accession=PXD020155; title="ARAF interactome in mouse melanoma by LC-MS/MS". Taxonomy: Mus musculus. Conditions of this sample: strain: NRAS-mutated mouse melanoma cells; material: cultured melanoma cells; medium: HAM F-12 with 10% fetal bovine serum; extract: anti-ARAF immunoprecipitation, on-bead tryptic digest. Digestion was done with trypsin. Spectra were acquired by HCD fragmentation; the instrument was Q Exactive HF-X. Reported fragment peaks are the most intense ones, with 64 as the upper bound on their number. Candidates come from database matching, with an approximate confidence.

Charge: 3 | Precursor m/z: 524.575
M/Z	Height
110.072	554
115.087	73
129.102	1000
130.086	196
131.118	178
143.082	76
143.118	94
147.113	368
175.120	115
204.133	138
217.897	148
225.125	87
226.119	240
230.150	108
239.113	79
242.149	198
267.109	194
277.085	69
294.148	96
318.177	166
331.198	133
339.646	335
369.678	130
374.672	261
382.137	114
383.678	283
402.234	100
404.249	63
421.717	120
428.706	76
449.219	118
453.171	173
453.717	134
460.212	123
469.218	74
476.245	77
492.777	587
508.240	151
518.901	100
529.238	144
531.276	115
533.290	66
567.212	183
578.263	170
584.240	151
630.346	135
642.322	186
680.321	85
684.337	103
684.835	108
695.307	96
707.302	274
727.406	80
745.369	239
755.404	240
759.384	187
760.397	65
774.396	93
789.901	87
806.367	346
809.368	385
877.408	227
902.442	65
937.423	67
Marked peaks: 147.113: y1 | 204.133: y2 | 318.177: y3 | 449.219: y4 | 578.263: y5 | 707.302: y6 | 806.367: y7 | 877.408: y8 | 267.109: b2 | 382.137: b3 | 453.171: b4 | 567.212: b5 | 695.307: b6 | 383.678: b7²⁺ | 129.102: y1-H2O | 130.086: y1-NH3 | 339.646: b6-NH3²⁺ | 374.672: b7-H2O²⁺ | 239.113: a2 | 518.901: prec-NH3³⁺ | 110.072: immonium H
Best hit: HEDANKAVEEMNGK
P(correct): 0.99
Runners-up: none
Elemental formula: C63H102N20O25S; Calculated mass: 1570.7046 Da; Backbone bonds with an ion: 12 of 13; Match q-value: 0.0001; Protein: Polyadenylate-binding protein (Pabpc4, Q6PHQ9); Protein positions: 241-254; Taxon: Mus musculus; Neutral mass: 1570.703 Da
Probably mixed in: AAM(+15.99)EVEAPSK/2 at m/z 524.75, with 143.082: b2 | 331.198: y3 | 402.234: y4 | 531.276: y5 | 630.346: y6 | 759.384: y7